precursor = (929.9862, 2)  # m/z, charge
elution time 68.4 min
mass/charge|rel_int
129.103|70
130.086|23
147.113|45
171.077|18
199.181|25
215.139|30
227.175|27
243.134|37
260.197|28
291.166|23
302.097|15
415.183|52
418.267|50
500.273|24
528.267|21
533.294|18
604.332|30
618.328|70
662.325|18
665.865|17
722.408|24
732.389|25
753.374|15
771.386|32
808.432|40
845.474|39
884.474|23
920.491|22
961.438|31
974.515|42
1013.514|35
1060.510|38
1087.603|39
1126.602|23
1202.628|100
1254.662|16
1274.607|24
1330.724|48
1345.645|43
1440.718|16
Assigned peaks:
* 147.113 = y1+
* 260.197 = y2+
* 418.267 = y4+
* 533.294 = y5+
* 604.332 = y6+
* 732.389 = y7+
* 845.474 = y8+
* 974.515 = y9+
* 1087.603 = y10+
* 1202.628 = y11+
* 1330.724 = y12+
* 665.865 = y12++
* 722.408 = y13++
* 808.432 = y15++
* 243.134 = b2+
* 415.183 = b4+
* 528.267 = b5+
* 771.386 = b7+
* 884.474 = b8+
* 1013.514 = b9+
* 1126.602 = b10+
* 1254.662 = b11+
* 1440.718 = b13+
* 129.103 = y1-H2O+
* 130.086 = y1-NH3+
* 753.374 = b7-H2O+
* 215.139 = a2+
* 500.273 = a5+
* 920.491 = p-H2O++
* 302.097 = int EGD
Leading candidate: LEGDLKDLELQADSAIK at M+1 - strong, 90%
Mods: none
Elemental formula: C80H136N20O30
Backbone bonds with an ion: 13 of 16
Observed mass: 1857.958 Da (M+1 peak)
Order taken from the database: L1-E2, G3-D4, S14-A15

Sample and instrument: Origin (species): Homo sapiens. Sample conditions: material: lung tissue; clinical group: adjacent non-malignant lung tissue; method: nanoLC-MS/MS, Q Exactive Plus, data-dependent, label-free. The peptides result from digestion with trypsin. Fragmented using HCD.